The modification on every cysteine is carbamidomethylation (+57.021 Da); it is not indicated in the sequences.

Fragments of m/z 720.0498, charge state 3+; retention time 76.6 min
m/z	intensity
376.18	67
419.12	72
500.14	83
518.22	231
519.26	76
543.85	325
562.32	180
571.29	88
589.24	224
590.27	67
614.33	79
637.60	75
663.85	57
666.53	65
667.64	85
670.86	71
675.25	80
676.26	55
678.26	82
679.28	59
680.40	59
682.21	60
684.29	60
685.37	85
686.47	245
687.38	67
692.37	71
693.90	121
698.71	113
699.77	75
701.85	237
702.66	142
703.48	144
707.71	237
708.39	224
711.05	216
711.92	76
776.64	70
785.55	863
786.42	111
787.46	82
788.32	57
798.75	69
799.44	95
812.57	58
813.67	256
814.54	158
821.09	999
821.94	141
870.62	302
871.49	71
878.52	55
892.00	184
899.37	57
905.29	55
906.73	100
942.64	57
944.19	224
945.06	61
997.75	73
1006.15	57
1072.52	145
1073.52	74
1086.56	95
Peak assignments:
376.18  y3
562.32  y4
675.25  y5
1086.56  y9
543.85  y9++
785.55  y14++
821.09  y15++
870.62  y16++
944.19  y17++
419.12  b4
518.22  b5
589.24  b6
1072.52  b11
678.26  b14++
892.00  b17++
942.64  b18++
571.29  b6-H2O
686.47  y12++ or b7
519.26  b5 iso1
590.27  b6 iso1
1073.52  b11 iso1
Top hit: SALFVAPTPGMPVSQIWTQK
Conf.: 99%
Mods: none
Chemical formula: C100H156N24O27S
Calculated mass: 2157.1292 Da
Intensity explained: 52%
Backbone bonds with an ion: 10 of 19
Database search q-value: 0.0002
Observed mass: 2157.128 Da

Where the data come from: Digestion of the proteins employed trypsin. The fragmentation method was CID. Fragment m/z values are accurate only to about 0.5.